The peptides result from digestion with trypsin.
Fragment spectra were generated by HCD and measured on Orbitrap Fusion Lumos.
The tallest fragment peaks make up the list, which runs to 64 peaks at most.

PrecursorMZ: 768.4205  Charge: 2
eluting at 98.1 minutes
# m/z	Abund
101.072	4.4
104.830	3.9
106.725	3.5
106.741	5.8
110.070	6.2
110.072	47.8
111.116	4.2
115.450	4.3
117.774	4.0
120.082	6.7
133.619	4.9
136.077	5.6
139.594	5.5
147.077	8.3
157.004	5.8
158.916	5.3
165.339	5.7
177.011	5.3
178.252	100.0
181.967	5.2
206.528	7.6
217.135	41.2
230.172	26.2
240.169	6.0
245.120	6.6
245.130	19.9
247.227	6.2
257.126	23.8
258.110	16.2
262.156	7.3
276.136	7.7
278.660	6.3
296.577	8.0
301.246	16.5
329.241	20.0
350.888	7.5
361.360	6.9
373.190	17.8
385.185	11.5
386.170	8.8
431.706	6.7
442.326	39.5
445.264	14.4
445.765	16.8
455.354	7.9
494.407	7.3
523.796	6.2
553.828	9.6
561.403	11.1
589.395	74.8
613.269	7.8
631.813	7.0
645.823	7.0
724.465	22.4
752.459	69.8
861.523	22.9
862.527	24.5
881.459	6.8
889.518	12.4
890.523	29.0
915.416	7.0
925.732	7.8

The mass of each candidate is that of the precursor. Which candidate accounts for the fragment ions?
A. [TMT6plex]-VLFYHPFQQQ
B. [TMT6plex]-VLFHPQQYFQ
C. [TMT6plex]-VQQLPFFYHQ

Answer: A
Matching b and y ions: 7 for A, 4 for B and 2 for C.

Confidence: high
Ions assigned: 101.072 imm Q, 110.072 imm H, 120.082 imm F, 136.077 imm Y, 147.077 y1, 230.172 tag ion, 257.126 y2-H2O, 258.110 y2-NH3, 301.246 a1, 329.241 b1, 373.190 internal-PFQ, 385.185 y3-H2O, 386.170 y3-NH3, 442.326 b2, 445.264 b5^2, 561.403 a3, 589.395 b3, 724.465 a4, 752.459 b4, 861.523 a5, 862.527 a5+i, 889.518 b5